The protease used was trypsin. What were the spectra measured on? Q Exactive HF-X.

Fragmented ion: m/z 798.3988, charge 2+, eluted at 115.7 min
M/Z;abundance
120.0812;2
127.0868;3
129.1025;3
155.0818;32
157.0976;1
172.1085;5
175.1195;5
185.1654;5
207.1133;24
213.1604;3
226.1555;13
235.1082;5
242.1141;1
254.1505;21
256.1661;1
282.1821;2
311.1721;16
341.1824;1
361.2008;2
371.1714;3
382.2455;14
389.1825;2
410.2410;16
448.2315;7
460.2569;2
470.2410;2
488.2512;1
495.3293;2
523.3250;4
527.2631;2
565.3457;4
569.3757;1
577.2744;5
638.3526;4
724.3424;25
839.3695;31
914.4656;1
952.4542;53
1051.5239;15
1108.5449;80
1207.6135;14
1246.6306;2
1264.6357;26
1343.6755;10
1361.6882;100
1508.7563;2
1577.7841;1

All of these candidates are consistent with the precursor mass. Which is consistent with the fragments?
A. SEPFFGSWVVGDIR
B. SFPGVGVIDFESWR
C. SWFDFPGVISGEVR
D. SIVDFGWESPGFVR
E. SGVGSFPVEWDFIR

B.

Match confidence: 0.99
Peak labels:
120.0812  immonium F
127.0868  internal PG-CO
129.1025  internal GV-CO
155.0818  internal PG
157.0976  internal GV
175.1195  y1
185.1654  internal VI-CO
207.1133  a2
213.1604  internal VI
235.1082  b2
254.1505  internal PGV
256.1661  internal VGV
311.1721  internal PGVG
361.2008  y2
371.1714  b4-H2O
389.1825  b4
410.2410  internal PGVGV
448.2315  y3
460.2569  a5
470.2410  b5-H2O
488.2512  b5
523.3250  internal PGVGVI
527.2631  b6-H2O
577.2744  y4
724.3424  y5
839.3695  y6
952.4542  y7
1051.5239  y8
1108.5449  y9
1207.6135  y10
1246.6306  y11-H2O
1264.6357  y11
1343.6755  y12-H2O
1361.6882  y12
1508.7563  y13